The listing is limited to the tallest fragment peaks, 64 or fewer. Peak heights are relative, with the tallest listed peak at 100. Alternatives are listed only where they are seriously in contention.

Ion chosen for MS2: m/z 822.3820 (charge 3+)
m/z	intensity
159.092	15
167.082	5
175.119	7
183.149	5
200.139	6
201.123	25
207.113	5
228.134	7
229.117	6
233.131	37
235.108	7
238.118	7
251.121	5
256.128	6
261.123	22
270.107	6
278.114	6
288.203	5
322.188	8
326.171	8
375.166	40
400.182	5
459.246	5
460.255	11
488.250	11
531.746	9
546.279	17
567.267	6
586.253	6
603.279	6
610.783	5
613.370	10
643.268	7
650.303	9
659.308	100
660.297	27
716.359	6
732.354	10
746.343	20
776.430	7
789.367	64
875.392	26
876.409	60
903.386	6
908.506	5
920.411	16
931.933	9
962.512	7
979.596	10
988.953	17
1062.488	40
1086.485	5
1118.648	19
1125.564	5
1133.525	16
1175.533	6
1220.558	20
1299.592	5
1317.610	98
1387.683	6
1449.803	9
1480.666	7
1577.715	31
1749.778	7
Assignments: 175.119 y1 | 322.188 y2 | 459.246 y3 | 546.279 y4 | 732.354 y5 | 876.409 y7 | 1062.488 y8 | 531.746 y8 2+ | 1133.525 y9 | 567.267 y9 2+ | 1220.558 y10 | 610.783 y10 2+ | 1317.610 y11 | 659.308 y11 2+ | 1480.666 y12 | 1577.715 y13 | 789.367 y13 2+ | 1749.778 y15 | 875.392 y15 2+ | 931.933 y16 2+ | 988.953 y17 2+ | 746.343 y19 3+ | 229.117 b2 | 326.171 b3 | 603.279 b5 | 716.359 b6 | 1299.592 y11-H2O | 650.303 y11-H2O 2+ | 586.253 b5-NH3 | 201.123 a2 | 200.139 internal NI-CO | 228.134 internal NI | 238.118 internal PSA-H2O | 256.128 internal PSA | 261.123 internal PY | 270.107 internal GDP | 278.114 internal YN | 375.166 internal PYN | 400.182 internal NIGD | 488.250 internal LPYN | 660.297 internal PYNIGD | 159.092 imm W
Potential peptides:
* DLPYNIGDPYPSAWGSWSHFR (prob. 0.99)
Elemental formula: C116H153N29O32 | Precursor mass error: +0.2 ppm | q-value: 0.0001 | Measured neutral mass: 2464.124 Da | Order taken from the database: D1-L2, G7-D8, G15-S16
Apparently also in the isolation window: QEFDYWYPLDLR, charge 2, m/z 822.89; its peaks: 288.203 y2 | 613.370 y5 | 776.430 y6 | 962.512 y7 | 1125.564 y8

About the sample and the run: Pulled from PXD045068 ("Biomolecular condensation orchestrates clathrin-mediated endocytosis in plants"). Species of origin: Arabidopsis thaliana. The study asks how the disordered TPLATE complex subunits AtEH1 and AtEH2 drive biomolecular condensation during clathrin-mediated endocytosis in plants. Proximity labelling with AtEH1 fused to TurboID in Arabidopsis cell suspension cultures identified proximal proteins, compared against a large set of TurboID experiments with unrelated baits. The sample: strain: PSB-D; material: cell suspension culture. enzyme=trypsin. Data were collected on Q Exactive.